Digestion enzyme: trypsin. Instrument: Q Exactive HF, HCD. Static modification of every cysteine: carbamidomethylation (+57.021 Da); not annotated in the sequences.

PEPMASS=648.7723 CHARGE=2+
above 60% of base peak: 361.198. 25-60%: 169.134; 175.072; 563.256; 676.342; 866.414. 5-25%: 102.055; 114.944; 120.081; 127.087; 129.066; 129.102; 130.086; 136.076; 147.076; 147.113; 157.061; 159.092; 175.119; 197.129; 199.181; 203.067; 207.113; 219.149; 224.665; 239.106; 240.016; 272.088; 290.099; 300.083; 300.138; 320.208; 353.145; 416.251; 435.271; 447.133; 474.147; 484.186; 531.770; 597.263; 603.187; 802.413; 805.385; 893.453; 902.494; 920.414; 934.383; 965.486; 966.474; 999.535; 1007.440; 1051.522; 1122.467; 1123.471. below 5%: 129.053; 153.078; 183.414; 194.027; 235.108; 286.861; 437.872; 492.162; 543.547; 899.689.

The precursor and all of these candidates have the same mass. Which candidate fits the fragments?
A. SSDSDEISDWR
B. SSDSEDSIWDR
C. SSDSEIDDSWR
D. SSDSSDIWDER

Candidate A: SSDSDEISDWR. Matching the b and y ions to the spectrum gives 11 for A, 7 for B, 8 for C and 6 for D.

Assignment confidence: 99%
Identified fragments: 361.20 (y2), 563.26 (y4), 175.07 (b2), 676.34 (y5), 175.12 (y1), 1123.47 (y9 iso1), 147.08 (a2), 1122.47 (y9), 920.41 (y7), 805.39 (y6), 272.09 (b3-H2O), 1007.44 (y8), 157.06 (b2-H2O), 290.10 (b3), 203.07 (int. SD), 447.13 (int. DSDE), 603.19 (b6-H2O), 474.15 (b5-H2O), 102.06 (E immonium), 159.09 (W immonium), 492.16 (b5)